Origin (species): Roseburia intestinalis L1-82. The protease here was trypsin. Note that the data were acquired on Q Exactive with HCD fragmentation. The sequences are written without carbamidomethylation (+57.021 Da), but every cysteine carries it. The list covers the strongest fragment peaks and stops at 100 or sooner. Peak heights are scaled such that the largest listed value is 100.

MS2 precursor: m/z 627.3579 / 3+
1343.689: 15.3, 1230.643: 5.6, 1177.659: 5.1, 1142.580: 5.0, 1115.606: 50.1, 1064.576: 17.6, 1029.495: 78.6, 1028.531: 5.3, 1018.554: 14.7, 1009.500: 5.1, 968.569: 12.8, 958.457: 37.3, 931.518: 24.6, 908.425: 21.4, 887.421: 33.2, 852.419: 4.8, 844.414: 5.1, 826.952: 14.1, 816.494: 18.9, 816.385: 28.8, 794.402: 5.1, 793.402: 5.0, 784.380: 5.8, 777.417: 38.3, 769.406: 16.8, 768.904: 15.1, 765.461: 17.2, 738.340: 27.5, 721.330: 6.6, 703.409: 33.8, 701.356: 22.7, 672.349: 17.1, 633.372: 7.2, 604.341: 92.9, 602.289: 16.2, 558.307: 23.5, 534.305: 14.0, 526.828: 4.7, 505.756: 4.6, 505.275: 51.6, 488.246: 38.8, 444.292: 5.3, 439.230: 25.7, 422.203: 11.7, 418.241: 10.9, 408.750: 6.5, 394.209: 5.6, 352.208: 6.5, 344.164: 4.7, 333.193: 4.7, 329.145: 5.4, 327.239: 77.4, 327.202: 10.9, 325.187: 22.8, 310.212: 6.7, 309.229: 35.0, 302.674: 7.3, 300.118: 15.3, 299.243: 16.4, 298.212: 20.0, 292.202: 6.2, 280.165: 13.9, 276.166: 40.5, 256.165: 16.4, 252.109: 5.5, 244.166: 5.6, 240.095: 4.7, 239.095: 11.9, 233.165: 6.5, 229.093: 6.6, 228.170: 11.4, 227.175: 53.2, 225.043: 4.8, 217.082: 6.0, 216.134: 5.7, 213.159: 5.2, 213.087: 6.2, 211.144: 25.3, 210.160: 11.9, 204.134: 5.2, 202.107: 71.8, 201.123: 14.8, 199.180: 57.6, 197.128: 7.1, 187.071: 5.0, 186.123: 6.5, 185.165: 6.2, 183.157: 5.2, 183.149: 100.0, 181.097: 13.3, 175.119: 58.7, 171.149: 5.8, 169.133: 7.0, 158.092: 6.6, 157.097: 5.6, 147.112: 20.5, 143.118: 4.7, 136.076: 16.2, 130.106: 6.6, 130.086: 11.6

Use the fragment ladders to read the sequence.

Precursor m/z 627.3579, charge 3+, neutral mass 1879.052 Da.

y series, read from the C-terminus, starting from water plus a proton (19.018):
y1 175.119: +156.101 = R
y3 418.241: +243.122 = a mass that would fit D + K, or R + S
y4 505.275: +87.034 = S
y5 604.341: +99.066 = V
y6 703.409: +99.068 = V
y7 816.494: +113.085 = L/I
y8 931.518: +115.024 = D
y9 1018.554: +87.036 = S
y10 1115.606: +97.052 = P
y12 1343.689: +228.083 = a mass that would fit M + P, or N + N
Step from the final y ion to the whole peptide (MH+): 536.37 = an unread stretch

With a proton (1.007) as the starting point, the b ladder from the N-terminus reads:
b2 228.170: +227.163 = a mass that would fit K + V
b3 327.239: +99.069 = V
b? 765.461: +438.222 = an unread stretch
b? 1064.576: +299.115 = an unread stretch
b? 1177.659: +113.083 = L/I

Between the cleavages of b 327.239 and y 1343.689, by the precursor mass: 210.14 = a mass that would fit L/I + P

So far the sequence reads <227.163>V<210.14><228.083>PSDLVVS<243.122>R, with masses in place of the unread parts. Any L could be I.

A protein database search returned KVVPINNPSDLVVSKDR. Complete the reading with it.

KV weighs 227.163, for the gap of 227.163.
PI weighs 210.137, for the gap of 210.14.
NN weighs 228.086, for the gap of 228.083.
KD weighs 243.122, for the gap of 243.122.
Total: 1879.053 Da calculated, 1879.052 Da from the precursor.

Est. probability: 99%
Assignments: 604.341 (y5), 327.239 (b3), 175.119 (y1), 505.275 (y4), 1115.606 (y10), 488.246 (y4-17), 777.417 (y14^2), 309.229 (b3-18), 703.409 (y6), 439.230 (PINN internal), 211.144 (b2-17), 931.518 (y8), 558.307 (y10^2), 325.187 (PIN internal), 816.494 (y7), 1064.576 (b10), 765.461 (b7), 672.349 (y12^2), 769.406 (y14-17^2+i), 299.243 (a3), 1343.689 (y12), 300.118 (PSD internal), 768.904 (y14-17^2), 1018.554 (y9), 826.952 (y15^2), 210.160 (b2-18), 228.170 (b2), 418.241 (y3), 302.674 (y5^2), 197.128 (VP internal), 169.133 (VP-28 internal), 310.212 (b3-17), 229.093 (NN internal), 158.092 (y1-17), 352.208 (y6^2), 408.750 (y7^2), 185.165 (LV-28 internal), 216.134 (SK internal), 204.134 (b4-17^2), 213.159 (LV internal), 1177.659 (b11)